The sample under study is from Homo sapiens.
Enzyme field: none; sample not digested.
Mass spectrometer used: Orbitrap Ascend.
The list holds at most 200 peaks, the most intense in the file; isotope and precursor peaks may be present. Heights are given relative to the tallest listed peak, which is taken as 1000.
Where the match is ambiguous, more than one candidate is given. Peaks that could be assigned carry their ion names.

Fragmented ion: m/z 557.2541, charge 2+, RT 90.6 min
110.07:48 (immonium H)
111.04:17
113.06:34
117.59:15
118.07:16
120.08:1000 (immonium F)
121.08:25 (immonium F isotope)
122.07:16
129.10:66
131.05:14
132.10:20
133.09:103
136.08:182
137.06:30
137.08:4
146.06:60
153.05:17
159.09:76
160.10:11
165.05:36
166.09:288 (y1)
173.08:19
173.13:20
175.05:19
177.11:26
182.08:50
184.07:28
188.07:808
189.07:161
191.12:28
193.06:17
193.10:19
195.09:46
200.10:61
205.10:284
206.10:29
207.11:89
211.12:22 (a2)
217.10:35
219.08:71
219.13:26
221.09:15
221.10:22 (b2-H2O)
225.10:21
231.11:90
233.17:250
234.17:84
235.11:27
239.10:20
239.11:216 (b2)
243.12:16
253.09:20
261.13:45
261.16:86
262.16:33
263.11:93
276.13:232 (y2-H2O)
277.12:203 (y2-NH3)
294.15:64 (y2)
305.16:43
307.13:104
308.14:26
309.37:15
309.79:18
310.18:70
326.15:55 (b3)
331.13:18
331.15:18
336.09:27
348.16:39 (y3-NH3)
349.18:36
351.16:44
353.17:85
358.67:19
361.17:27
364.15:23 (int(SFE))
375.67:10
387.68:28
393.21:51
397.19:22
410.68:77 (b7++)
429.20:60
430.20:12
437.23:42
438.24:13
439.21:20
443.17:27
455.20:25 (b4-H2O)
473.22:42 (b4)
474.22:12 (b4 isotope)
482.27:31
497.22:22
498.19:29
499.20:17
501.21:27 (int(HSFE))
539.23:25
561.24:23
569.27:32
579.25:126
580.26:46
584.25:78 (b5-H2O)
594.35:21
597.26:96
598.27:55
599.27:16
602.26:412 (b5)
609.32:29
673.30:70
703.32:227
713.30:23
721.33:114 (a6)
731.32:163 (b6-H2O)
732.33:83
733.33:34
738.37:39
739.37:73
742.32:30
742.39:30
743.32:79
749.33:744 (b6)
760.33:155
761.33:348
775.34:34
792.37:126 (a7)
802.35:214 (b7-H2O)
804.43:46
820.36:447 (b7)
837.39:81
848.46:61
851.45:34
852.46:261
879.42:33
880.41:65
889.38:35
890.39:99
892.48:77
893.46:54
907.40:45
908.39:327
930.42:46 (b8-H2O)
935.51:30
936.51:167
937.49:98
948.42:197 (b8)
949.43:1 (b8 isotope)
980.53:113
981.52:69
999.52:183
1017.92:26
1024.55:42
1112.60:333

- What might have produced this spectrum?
  THSFEFAQF
Assignment confidence: 0.99
Likely interfering peptide: THDGSVYFW/2 at m/z 556.25, with y1 205.10, b5 498.19, b6 597.26, b7 760.33, b8 907.40